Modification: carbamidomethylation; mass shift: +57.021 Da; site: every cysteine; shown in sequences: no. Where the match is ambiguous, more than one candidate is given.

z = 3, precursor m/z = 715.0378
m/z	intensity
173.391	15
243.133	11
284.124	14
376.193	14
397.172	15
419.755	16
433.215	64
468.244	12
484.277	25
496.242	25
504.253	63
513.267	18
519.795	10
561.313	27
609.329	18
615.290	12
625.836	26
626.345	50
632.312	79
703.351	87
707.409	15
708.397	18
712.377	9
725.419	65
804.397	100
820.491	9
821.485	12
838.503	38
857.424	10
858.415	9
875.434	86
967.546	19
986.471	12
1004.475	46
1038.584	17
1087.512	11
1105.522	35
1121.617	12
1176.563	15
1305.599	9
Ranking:
* QGLDVIVIEATEATAQAGSNR | confident, 99%
Modified residues: none | Elemental formula: C89H151N27O34 | Calculated monoisotopic mass: 2142.0917 Da | Bond coverage: 14 of 20 | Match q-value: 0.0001 | Source protein: 3-hydroxybutyryl-CoA dehydrogenase (fadB21, A0A0D8FYK9) | Position in protein: 24-44 | Species: Ferrimicrobium acidiphilum | Observed mass: 2142.092 Da | Order not shown by the fragments: Q1-V5, S19-R21
Assigned peaks:
804.397  y8
703.351  y7
875.434  y9
632.312  y6
725.419  b7
433.215  y4
504.253  y5
626.345  b6
1004.475  y10
838.503  b8
1105.522  y11
496.242  b5-NH3
967.546  b9
609.329  b6-NH3
708.397  b7-NH3
513.267  b5
1038.584  b10
397.172  b4-NH3
707.409  b7-H2O
1176.563  y12
376.193  y3
1121.617  b11-H2O
986.471  y10-H2O
615.290  y6-NH3
1087.512  y11-H2O
243.133  int. IE
857.424  y9-H2O
1305.599  y13
820.491  b8-H2O

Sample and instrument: In terms of species, the sample is from Ferrimicrobium acidiphilum DSM 19497. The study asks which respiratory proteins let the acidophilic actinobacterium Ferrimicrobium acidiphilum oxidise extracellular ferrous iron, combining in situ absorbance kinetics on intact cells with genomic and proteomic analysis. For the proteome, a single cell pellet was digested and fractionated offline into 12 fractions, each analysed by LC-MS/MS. Experimental condition: run type: fraction series; strain: DSM 19497; material: cells; fraction: basic reverse phase fraction 09. Peptides were generated by digestion with trypsin. Acquired on Orbitrap Fusion with HCD.